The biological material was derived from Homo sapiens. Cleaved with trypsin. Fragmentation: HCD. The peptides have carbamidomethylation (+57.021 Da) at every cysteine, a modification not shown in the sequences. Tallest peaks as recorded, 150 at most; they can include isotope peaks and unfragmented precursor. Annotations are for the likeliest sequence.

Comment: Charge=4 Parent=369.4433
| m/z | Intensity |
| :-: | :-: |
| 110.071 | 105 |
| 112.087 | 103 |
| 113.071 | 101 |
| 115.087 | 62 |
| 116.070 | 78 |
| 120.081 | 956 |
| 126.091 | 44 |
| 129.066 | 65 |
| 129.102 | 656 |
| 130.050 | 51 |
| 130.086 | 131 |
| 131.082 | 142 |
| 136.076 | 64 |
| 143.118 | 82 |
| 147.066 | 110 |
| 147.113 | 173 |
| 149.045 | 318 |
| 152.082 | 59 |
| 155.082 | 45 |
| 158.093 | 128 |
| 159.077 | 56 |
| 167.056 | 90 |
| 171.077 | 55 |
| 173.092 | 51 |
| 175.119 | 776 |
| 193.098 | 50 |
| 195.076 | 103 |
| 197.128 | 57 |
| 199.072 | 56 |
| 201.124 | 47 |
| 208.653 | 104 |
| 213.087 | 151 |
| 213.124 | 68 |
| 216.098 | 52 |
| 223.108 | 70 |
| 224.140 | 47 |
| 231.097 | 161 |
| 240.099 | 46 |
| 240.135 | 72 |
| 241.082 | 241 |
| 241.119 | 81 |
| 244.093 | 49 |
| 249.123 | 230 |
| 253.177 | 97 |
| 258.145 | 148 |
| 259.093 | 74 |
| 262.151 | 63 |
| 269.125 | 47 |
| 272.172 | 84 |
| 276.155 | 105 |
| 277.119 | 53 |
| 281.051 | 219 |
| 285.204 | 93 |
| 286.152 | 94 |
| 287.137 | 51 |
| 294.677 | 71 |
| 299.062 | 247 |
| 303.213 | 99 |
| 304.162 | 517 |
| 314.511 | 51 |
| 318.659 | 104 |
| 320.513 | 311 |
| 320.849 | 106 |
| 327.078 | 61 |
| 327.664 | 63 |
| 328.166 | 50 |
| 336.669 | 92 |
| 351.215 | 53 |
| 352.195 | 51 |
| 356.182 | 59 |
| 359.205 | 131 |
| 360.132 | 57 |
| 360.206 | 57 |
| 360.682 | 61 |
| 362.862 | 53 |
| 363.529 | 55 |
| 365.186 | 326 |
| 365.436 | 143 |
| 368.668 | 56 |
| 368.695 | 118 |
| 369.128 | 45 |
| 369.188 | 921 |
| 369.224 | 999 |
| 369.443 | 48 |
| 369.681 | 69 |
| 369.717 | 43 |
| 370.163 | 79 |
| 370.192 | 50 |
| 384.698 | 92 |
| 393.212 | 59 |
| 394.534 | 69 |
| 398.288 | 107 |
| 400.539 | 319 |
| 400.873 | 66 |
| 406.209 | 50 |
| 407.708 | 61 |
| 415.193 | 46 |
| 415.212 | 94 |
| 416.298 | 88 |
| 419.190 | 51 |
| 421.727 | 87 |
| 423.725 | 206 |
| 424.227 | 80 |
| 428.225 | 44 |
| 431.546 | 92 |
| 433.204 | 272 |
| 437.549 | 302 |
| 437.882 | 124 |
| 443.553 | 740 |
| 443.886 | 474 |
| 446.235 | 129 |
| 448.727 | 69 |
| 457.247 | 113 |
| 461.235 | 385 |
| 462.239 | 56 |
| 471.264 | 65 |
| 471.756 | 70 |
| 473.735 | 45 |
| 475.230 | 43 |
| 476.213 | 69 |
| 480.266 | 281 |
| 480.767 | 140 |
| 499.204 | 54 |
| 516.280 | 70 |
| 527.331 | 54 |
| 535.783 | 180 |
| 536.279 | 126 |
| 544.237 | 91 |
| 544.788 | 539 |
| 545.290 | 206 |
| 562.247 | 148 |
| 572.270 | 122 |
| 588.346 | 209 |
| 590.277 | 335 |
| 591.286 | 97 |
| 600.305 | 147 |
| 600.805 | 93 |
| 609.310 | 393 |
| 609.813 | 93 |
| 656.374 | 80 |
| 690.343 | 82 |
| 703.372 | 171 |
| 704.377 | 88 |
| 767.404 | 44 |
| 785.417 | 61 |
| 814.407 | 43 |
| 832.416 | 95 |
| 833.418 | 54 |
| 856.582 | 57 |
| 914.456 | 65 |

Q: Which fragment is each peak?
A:
- immonium R-NH3, 112.087
- y1-NH3, 158.093
- y1, 175.119
- b2-H2O, 240.135
- b2-NH3, 241.119
- b2, 258.145
- y2-H2O, 286.152
- y2-NH3, 287.137
- y2, 304.162
- y7(3+), 320.513
- y7(3+)+i, 320.849
- y5-H2O(2+), 336.669
- y8(3+), 363.529
- precursor-NH3(4+), 365.186
- precursor-NH3(4+)+i, 365.436
- precursor(4+), 369.443
- b6-NH3(2+), 384.698
- b6(2+), 393.212
- internal-LRK, 398.288
- y3-H2O, 415.193
- y6-NH3(2+), 415.212
- y6(2+), 423.725
- y6(2+)+i, 424.227
- y3, 433.204
- y7-H2O(2+), 471.264
- y7-NH3(2+), 471.756
- y7(2+), 480.266
- y7(2+)+i, 480.767
- b4-NH3, 499.204
- internal-ELRK, 527.331
- y8-H2O(2+), 535.783
- y4-H2O, 544.237
- y8(2+), 544.788
- y8(2+)+i, 545.290
- y4, 562.247
- y9-H2O(2+), 600.305
- y9-H2O(2+)+i, 600.805
- y9(2+), 609.310
- y9(2+)+i, 609.813
- y5, 690.343
- b6-H2O, 767.404
- b6, 785.417

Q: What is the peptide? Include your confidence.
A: KEEELRKEEER 0.99

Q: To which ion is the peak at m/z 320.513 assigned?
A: m/z 320.513 is assigned as y7(3+), that is, the last 7 residues (LRKEEER), charge 3+.

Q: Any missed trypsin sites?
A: Yes: after K1, R6 and K7 (3 in all).